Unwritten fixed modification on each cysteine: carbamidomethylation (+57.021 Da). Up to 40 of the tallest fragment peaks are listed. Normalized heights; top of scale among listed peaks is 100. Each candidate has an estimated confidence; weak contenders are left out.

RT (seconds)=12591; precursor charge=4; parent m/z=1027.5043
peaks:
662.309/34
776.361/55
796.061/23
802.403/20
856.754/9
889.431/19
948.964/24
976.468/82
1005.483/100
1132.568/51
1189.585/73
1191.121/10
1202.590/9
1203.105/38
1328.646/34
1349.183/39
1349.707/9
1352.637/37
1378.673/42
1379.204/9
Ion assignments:
662.309,y5
776.361,y6
889.431,y7
948.964,b16++
976.468,y8
1005.483,b17++
1132.568,y10
1189.585,y11
1202.590,b21-H2O++
1203.105,b21-NH3++
1328.646,b23++
1352.637,y12
Proposed peptide: ELAEQVHNNVREYAENLPLTTYAVYGGVSINPQMMR
Probability correct: 90%
Mods: none
Chemical formula: C179H280N50O57S2
Monoisotopic mass: 4105.9990 Da
Error: -2.6 ppm
Intensity explained: 77%
Cleavages seen: 10 of 35
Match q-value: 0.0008
Source protein: DEAD-box ATP-dependent RNA helicase RhpA (rhlE-I, Q88DQ7)
Protein positions: 85-120

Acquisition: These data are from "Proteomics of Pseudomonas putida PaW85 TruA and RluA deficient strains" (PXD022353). In terms of species, the sample is from Pseudomonas putida KT2440. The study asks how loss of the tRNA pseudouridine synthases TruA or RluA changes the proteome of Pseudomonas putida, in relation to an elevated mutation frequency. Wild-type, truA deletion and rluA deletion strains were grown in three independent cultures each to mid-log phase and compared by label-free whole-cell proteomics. Enzyme: trypsin. Mass spectrometer used: LTQ Orbitrap XL.